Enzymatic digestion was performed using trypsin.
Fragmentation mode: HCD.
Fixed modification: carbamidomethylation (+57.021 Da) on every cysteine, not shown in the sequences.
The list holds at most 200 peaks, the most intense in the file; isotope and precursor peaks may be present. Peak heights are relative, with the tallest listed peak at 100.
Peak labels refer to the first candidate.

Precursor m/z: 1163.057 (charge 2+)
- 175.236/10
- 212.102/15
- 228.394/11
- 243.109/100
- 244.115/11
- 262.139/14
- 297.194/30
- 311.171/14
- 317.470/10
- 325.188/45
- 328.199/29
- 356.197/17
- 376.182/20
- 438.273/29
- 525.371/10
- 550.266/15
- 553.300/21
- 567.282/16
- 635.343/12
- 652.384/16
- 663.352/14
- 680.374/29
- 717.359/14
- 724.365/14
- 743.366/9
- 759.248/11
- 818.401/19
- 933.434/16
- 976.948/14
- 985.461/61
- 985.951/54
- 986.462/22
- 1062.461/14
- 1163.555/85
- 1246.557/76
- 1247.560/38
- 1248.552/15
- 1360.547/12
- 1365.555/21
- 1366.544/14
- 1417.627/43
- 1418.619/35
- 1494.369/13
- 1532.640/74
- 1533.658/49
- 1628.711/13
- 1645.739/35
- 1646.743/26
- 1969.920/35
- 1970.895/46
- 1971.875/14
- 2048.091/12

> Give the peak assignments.
y2 = 262.139; y3 = 376.182; y6 = 717.359; y7 = 818.401; y8 = 933.434; y9 = 1062.461; y11 = 1246.557; y13 = 1417.627; y14 = 1532.640; y15 = 1645.739; y19 = 1969.920; y19(2+) = 985.461; b3 = 243.109; b4 = 356.197; b7 = 567.282; b8 = 680.374; y15-NH3 = 1628.711; y19-NH3(2+) = 976.948; b7-NH3 = 550.266; b8-NH3 = 663.352; a4 = 328.199; a8 = 652.384; internal-NP = 212.102; internal-NLP = 325.188; internal-PGGII = 438.273; internal-PGGIIN[Deamidated] = 553.300; b3 iso1 = 244.115; y11 iso1 = 1247.560; y13 iso1 = 1418.619; y15 iso1 = 1646.743

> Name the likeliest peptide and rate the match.
AGNLPGGIIN[Deamidated]GNPSEDTNNLNDK 98%

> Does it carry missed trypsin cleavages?
No missed sites.

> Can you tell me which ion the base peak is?
The m/z 243.109 peak is b3, meaning the first 3 residues (AGN), charge 1+.

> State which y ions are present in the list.
y2, y3, y6, y7, y8, y9, y11, y13, y14, y15 and y19.